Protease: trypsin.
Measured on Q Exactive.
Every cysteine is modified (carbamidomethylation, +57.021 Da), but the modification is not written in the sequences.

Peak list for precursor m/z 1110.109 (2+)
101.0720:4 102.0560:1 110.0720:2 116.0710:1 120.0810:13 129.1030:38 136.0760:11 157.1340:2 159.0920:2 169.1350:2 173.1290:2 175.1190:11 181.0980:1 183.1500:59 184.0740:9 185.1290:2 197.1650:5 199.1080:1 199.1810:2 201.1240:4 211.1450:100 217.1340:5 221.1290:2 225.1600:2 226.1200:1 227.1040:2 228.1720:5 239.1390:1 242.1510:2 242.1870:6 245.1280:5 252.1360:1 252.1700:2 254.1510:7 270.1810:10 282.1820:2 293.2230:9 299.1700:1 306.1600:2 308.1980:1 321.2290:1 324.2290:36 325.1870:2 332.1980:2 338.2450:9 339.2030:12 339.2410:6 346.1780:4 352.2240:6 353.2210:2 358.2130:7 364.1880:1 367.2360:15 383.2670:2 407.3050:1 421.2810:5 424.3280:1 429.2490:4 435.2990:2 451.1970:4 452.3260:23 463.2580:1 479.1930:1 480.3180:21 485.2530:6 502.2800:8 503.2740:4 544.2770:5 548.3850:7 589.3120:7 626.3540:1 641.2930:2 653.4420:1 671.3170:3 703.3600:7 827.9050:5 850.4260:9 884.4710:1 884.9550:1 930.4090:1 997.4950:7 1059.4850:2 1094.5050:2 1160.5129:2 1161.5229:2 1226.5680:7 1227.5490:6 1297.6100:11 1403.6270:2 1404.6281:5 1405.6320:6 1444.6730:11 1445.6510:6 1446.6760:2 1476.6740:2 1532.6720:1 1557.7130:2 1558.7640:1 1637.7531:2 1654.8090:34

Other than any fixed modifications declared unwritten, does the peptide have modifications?
None.

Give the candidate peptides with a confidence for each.
LKPLLPLFADNFFNSPVMR (very high)

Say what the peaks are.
{"324.23": "int. PLL", "1654.81": "y14", "452.33": "b4", "120.08": "F immonium", "175.12": "y1", "1444.67": "y12", "1297.61": "y11", "850.43": "y7", "502.28": "y4", "703.36": "y6", "589.31": "y5", "997.50": "y8", "358.21": "int. PLF", "1226.57": "y10", "548.39": "b5-NH3", "242.19": "b2", "339.24": "b3", "485.25": "y4-NH3", "827.91": "y14^2+", "421.28": "int. PLLP", "544.28": "int. PLFAD", "429.25": "int. PLFA", "225.16": "b2-NH3", "435.30": "b4-NH3", "332.20": "int. LFA", "306.16": "y2", "1094.51": "y9-NH3", "424.33": "a4", "321.23": "b3-H2O"}

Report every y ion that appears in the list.
y1, y2, y4, y5, y6, y7, y8, y10, y11, y12 and y14.

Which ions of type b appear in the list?
b2, b3 and b4.

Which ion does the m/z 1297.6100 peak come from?
The ion y11 gives the peak at m/z 1297.6100; it corresponds to the last 11 residues (ADNFFNSPVMR), charge 1+.